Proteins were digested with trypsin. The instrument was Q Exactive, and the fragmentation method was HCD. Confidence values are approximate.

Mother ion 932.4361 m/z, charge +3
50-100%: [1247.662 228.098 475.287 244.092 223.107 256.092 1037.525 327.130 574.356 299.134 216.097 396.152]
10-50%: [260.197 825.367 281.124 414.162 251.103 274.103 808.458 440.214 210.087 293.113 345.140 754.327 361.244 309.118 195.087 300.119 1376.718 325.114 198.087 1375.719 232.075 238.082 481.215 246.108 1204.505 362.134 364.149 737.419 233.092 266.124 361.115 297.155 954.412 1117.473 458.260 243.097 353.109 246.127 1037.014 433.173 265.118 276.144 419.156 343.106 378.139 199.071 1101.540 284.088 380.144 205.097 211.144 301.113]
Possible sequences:
- ADGTSYEAC(+57.02)INTHGAPLGGDAYVNTIK (confidence 90%)
Chemical formula: C119H183N33O43S | Monoisotopic mass: 2794.2868 Da | Precursor error: -0.1 ppm | Matched intensity: 54% | Bond coverage: 11 of 26 | Neutral mass: 2794.286 Da | Order not fixed by the main ion series: A1-G3, S5-H13, G14-A15, P16-L17, G18-D20, I26-K27
Explained peaks: {"260.197": "y(2)", "361.244": "y(3)", "475.287": "y(4)", "574.356": "y(5)", "737.419": "y(6)", "808.458": "y(7)", "1037.525": "y(10)", "1247.662": "y(12)", "1375.719": "y(14)", "244.092": "b(3)", "345.140": "b(4)", "458.260": "y(4)-NH3", "327.130": "b(4)-H2O", "414.162": "b(5)-H2O", "216.097": "a(3)", "228.098": "internal-GTS-H2O", "246.108": "internal-GTS", "256.092": "internal-DGT-H2O", "266.124": "internal-HGA", "274.103": "internal-DGT", "301.113": "internal-GGDA", "343.106": "internal-EAC(+57.02)-H2O", "361.115": "internal-EAC(+57.02)", "362.134": "internal-SYE-H2O", "364.149": "internal-YEA", "380.144": "internal-SYE", "440.214": "internal-PLGGD", "1376.718": "y(14) isotope"}